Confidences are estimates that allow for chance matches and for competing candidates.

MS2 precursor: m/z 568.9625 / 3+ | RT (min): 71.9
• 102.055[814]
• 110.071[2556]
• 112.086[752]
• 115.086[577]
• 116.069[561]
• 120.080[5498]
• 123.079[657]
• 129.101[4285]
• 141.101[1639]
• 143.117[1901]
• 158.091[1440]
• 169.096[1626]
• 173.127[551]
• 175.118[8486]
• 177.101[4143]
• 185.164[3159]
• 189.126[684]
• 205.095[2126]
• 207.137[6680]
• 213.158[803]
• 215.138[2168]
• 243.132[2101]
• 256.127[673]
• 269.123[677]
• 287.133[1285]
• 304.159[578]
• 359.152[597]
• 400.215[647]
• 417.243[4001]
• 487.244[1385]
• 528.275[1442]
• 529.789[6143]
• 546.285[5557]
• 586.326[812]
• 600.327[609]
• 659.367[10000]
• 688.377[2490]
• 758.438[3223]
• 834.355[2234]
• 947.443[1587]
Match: TN(deam)MKTGEALVIELER
Conf.: 90%
Formula: C72H125N19O26S | Calculated monoisotopic mass: 1703.8764 Da | Precursor mass error: -6.3 ppm | Cleavages seen: 7 of 14 | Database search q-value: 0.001 | Taxon: Streptomyces coelicolor | Observed mass: 1703.866 Da
Fragment annotation: y5 (659.367); y1 (175.118); y4 (546.285); y3 (417.243); y6 (758.438); int LV-28 (185.164); b8 (834.355); int IE-28 (215.138); int IE (243.132); b9 (947.443); y4-18 (528.275); y1-17 (158.091); y2-17 (287.133); imm E (102.055); int LV (213.158); imm R-17 (112.086); y3-17 (400.215); int TGEA (359.152); y2 (304.159)

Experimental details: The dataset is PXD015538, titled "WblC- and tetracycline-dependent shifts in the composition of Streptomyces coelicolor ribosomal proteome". Sample from Streptomyces coelicolor A3(2). Recorded for this sample: strain: A3(2); material: 70S ribosome fraction; genotype: wblC deletion mutant; treatment: tetracycline; dose: 0.25 µg/ml; time: 2 h. The proteins had been digested by trypsin. Spectra were recorded on Q Exactive using HCD fragmentation.